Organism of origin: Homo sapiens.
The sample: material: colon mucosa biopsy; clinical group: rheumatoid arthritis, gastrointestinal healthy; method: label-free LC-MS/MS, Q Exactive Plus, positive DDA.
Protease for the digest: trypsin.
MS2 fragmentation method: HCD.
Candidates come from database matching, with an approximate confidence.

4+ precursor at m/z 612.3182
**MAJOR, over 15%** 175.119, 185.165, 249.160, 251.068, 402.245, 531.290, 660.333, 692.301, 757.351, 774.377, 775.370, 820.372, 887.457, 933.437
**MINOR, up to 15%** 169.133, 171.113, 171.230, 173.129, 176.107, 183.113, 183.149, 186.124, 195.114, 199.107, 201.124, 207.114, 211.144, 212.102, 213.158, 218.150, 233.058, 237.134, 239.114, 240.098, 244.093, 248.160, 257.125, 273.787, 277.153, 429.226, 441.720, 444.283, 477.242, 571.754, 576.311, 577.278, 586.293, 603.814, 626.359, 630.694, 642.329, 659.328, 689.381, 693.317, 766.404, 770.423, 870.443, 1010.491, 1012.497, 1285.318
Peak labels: 175.119 (y1); 402.245 (y3); 531.290 (y4); 660.333 (y5); 774.377 (y6); 887.457 (y7); 577.278 (b4); 692.301 (b5); 820.372 (b6); 933.437 (b7); 659.328 (b10++); 642.329 (y5-H2O); 757.351 (y6-NH3); 870.443 (y7-NH3); 586.293 (b9-H2O++); 244.093 (int(DQ)); 257.125 (int(QQ))
Best hit: QRYEDQLKQQQLLNEENLR isolated at M+1 90%
Formula: C103H169N33O36 | Matched intensity: 48% | Cleavages seen: 11 of 18 | Observed mass: 2445.244 Da (M+1 peak)